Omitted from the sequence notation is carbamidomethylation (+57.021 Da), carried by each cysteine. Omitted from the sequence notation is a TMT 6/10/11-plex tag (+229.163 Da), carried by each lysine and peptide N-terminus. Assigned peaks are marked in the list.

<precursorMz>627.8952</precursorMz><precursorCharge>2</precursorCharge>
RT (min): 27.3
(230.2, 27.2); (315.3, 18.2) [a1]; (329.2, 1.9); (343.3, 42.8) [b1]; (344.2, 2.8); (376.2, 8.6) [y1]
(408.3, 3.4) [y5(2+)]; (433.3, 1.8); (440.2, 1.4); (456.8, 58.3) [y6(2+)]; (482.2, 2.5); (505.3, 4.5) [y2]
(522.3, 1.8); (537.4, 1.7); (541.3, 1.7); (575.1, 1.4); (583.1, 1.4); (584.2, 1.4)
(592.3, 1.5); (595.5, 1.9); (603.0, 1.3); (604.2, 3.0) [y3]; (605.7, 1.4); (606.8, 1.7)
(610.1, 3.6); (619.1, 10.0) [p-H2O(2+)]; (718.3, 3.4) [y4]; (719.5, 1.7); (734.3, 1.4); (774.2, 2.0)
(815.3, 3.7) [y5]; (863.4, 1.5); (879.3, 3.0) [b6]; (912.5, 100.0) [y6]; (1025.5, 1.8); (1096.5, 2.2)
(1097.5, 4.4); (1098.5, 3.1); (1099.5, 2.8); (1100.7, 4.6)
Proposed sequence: IPPNVEK (confidence 99%)
Molecular formula: C52[13C]8H101N11[15N]2O15; Monoisotopic mass: 1253.7749 Da; Error: +0.7 ppm; Share of listed intensity explained: 76%; Backbone bonds with an ion: 6 of 6; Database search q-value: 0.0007; Protein's organism: Homo sapiens; Precursor neutral mass: 1253.776 Da; Residues the ladder does not order: none

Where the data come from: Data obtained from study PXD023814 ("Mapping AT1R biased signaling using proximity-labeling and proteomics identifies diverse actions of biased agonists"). Biological source: Homo sapiens. Experimental condition: material: cells (streptavidin-enriched proximity-labeled proteins); genotype: doxycycline-inducible AT1R-APEX overexpression; extract: biotin-streptavidin enrichment; method: TMT multiplexed labeling, Orbitrap. The digesting enzyme was trypsin. The peptide ions were fragmented by CID. Fragment masses are of low resolution, good to about 0.5 m/z.